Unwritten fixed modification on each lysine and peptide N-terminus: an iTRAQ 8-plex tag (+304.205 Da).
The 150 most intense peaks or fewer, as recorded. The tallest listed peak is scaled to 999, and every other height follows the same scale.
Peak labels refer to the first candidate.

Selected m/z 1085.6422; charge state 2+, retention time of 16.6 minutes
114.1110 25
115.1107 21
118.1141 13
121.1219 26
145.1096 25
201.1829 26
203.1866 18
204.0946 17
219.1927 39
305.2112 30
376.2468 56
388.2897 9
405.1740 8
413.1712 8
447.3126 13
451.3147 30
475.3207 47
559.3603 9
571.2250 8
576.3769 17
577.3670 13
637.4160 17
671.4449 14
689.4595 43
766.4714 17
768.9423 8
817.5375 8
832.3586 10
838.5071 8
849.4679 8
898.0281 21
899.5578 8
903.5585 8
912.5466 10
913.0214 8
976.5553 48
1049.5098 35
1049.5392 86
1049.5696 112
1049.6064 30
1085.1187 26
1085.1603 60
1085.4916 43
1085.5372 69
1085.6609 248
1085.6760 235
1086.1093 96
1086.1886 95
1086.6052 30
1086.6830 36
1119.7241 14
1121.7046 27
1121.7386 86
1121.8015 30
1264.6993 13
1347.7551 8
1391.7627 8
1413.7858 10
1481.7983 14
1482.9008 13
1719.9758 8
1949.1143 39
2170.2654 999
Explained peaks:
- y1+ +K, 451.3147
- y6+, 1049.5696
- y10++, 898.0281
- b1+ +A, 376.2468
- b2+ +V, 475.3207
- b3+ +T, 576.3769
- b4+ +L, 689.4595
- b5+ +K, 1121.7386
- b10+, 1719.9758
- b4-H2O+, 671.4449
- p++, 1085.6609
- whole tag, 305.2112
- tag reporter, 114.1110
- tag reporter, 115.1107
- tag reporter, 118.1141
- tag reporter, 121.1219
Assignment: AVTLKPGEEWK
Confidence: 0.99
Modifications: only the fixed ones
Formula: C79[13C]21H164N23[15N]3O26
Error: -10.5 ppm
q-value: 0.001
Order taken from the database: P6-W10

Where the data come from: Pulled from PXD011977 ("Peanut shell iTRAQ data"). The sample is from Arachis hypogaea. Sample details: run type: fraction series; material: shell; extract: high-pH reversed-phase peptide fraction; itraq channels: mixed treatment conditions. Enzyme: trypsin. Data were collected on TripleTOF 5600.